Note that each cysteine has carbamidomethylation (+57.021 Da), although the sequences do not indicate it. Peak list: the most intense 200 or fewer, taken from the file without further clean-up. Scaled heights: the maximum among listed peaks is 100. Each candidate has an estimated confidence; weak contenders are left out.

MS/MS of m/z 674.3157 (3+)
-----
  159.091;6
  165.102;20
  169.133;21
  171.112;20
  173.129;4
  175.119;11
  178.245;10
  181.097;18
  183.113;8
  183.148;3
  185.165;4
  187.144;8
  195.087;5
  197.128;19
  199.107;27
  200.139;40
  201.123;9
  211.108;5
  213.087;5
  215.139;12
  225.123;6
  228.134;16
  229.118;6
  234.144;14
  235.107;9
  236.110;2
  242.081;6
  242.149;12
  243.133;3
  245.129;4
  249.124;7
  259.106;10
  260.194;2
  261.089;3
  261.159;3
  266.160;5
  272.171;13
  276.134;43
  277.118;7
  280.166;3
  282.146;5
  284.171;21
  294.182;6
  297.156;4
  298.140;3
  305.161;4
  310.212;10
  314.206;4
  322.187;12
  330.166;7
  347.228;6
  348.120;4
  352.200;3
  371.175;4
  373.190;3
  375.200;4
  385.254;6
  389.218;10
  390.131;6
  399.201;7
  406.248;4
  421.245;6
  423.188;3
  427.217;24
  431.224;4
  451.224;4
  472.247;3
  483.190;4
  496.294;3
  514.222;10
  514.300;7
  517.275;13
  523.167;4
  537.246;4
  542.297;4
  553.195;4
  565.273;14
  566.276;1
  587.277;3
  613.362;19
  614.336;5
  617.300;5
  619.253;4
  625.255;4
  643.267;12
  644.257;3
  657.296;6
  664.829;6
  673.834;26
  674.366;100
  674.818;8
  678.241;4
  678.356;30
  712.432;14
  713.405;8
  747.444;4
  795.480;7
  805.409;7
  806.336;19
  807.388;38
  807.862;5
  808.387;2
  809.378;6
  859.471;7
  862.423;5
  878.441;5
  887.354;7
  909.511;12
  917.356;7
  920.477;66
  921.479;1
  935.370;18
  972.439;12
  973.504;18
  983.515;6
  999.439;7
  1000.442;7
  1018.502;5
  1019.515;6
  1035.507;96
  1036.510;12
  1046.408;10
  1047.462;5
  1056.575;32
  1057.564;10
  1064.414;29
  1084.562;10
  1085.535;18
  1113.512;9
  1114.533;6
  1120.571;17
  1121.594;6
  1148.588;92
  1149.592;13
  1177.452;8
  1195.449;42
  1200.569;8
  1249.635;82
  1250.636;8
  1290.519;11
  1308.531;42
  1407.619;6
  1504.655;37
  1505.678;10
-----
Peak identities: 284.171 [y2 +HK] | 399.201 [y3 +D] | 514.222 [y4 +D] | 643.267 [y5 +E] | 806.336 [y6 +Y] | 935.370 [y7 +E] | 1064.414 [y8 +E] | 1195.449 [y9 +M] | 1308.531 [y10 +L] | 1407.619 [y11 +V] | 1504.655 [y12 +P] | 276.134 [b2 +FQ] | 389.218 [b3 +L] | 517.275 [b4 +Q] | 614.336 [b5 +P] | 713.405 [b6 +V] | 266.160 [y2-H2O] | 625.255 [y5-H2O] | 917.356 [y7-H2O] | 1046.408 [y8-H2O] | 1177.452 [y9-H2O] | 1290.519 [y10-H2O] | 807.862 [y13-H2O^2] | 259.106 [b2-NH3] | 310.212 [PVL internal] | 390.131 [MEE internal] | 523.167 [YEDD internal] | 553.195 [MEEY internal]
Ranking:
  FQLQPVLMEEYEDDHK: very high, 99%
Mods: none
Chemical formula: C90H133N21O30S
Precursor mass error: +0.2 ppm
Explained intensity: 22%
Bond coverage: 13 of 15
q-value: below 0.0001
Observed mass: 2019.925 Da
Residues whose order the peaks leave open: F1-Q2, H15-K16

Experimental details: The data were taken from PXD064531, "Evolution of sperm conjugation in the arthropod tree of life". Sample details: organism: Cuerna striata; material: spermatostyles (pooled from several males); extract: SDS-PAGE gel slice, in-gel tryptic digest; fraction: gel slice 2. Proteolytic enzyme: trypsin. Acquired on Orbitrap Fusion Lumos.